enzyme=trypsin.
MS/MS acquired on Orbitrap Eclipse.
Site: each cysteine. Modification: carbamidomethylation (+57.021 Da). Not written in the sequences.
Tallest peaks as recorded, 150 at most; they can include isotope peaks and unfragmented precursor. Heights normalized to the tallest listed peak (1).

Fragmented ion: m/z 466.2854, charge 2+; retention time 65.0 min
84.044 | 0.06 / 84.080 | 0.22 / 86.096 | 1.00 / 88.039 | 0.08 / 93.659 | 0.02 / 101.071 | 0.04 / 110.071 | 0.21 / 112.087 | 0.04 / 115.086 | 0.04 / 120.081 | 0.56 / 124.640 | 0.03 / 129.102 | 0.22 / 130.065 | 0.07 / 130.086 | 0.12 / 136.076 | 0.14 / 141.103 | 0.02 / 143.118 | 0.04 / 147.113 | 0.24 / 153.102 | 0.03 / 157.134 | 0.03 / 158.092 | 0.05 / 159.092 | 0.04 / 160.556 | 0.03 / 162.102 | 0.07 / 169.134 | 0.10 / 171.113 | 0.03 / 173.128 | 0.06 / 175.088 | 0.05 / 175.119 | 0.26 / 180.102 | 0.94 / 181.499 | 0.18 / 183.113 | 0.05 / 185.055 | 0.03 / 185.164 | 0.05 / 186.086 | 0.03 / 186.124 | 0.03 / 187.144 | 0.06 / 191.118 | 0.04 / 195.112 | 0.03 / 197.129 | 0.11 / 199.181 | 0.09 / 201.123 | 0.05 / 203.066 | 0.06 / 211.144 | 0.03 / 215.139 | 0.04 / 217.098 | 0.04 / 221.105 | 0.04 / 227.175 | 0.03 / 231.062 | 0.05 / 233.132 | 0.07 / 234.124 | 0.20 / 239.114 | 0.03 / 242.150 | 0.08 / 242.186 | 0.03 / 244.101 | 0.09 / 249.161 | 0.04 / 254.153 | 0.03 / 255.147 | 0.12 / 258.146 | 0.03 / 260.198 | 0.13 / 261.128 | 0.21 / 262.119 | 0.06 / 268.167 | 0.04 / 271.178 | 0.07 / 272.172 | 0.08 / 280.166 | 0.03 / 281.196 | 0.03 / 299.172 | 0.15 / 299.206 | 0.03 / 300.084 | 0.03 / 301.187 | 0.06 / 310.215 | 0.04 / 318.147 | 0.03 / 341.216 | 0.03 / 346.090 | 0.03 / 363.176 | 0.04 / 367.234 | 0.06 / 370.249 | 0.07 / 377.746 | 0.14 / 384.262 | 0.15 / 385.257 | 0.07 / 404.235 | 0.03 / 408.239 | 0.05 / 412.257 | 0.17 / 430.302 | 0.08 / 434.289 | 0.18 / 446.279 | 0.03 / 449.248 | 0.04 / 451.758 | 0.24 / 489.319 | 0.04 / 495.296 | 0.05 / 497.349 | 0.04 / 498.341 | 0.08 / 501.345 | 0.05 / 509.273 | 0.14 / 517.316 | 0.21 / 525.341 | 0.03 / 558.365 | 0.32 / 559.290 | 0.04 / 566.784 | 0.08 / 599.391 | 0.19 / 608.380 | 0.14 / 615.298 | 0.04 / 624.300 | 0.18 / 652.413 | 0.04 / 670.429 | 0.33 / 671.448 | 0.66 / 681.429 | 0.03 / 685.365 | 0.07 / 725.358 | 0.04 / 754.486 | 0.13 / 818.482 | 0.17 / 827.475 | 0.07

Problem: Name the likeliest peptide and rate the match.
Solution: {"LM[Oxidation]LGAGLIK": 0.99}

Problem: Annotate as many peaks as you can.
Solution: 147.113 y1; 260.198 y2; 430.302 y4; 501.345 y5; 558.365 y6; 671.448 y7; 818.482 y8; 261.128 b2; 559.290 b6; 129.102 y1-H2O; 130.086 y1-NH3; 242.186 y2-H2O; 754.486 y8-CH4SO; 197.129 b2-CH4SO; 310.215 b3-CH4SO; 367.234 b4-CH4SO; 495.296 b6-CH4SO; 608.380 b7-CH4SO; 233.132 a2; 434.289 precursor-CH4SO++; 242.150 LGA internal; 299.172 LGAG internal; 318.147 M[Oxidation]LG internal; 84.080 immonium K-NH3; 86.096 immonium L/I

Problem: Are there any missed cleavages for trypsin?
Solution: No.

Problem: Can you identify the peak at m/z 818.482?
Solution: The signal at m/z 818.482 is annotated y8: the last 8 residues (MLGAGLIK), charge 1+.

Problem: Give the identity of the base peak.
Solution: At m/z 86.096 the ion is immonium L/I, which denotes the immonium ion of leucine or isoleucine.